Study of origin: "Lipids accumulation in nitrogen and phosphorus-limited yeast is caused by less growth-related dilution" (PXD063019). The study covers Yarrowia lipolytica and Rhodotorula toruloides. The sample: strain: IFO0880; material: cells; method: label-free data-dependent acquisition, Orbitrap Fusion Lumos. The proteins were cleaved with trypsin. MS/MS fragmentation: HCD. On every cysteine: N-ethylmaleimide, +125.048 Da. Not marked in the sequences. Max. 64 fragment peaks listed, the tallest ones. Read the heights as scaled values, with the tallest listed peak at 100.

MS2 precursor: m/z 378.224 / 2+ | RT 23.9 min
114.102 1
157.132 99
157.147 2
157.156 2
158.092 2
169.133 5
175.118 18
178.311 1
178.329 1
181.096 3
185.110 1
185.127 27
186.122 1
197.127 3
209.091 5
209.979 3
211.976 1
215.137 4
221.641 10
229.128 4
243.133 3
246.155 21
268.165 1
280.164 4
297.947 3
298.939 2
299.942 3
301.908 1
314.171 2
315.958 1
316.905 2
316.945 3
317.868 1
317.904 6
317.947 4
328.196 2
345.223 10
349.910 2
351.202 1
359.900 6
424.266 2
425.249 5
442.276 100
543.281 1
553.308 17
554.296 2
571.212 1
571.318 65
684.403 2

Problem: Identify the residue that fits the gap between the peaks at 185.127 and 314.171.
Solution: A gap of 129.044 fits glutamate (E), residue mass 129.043.

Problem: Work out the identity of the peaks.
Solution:
175.12  y1 +R
246.16  y2 +A
345.22  y3 +V
442.28  y4 +P
221.64  y4 2+
571.32  y5 +E
684.40  y6 +I
185.13  b2 +AI
314.17  b3 +E
158.09  y1-NH3
229.13  y2-NH3
328.20  y3-NH3
424.27  y4-H2O
425.25  y4-NH3
553.31  y5-H2O
554.30  y5-NH3
157.13  a2
169.13  internal PV-CO
197.13  internal PV
215.14  internal IE-CO
243.13  internal IE
268.17  internal PVA

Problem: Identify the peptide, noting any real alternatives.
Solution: AIEPVAR (99%)

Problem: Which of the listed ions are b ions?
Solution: b2 and b3.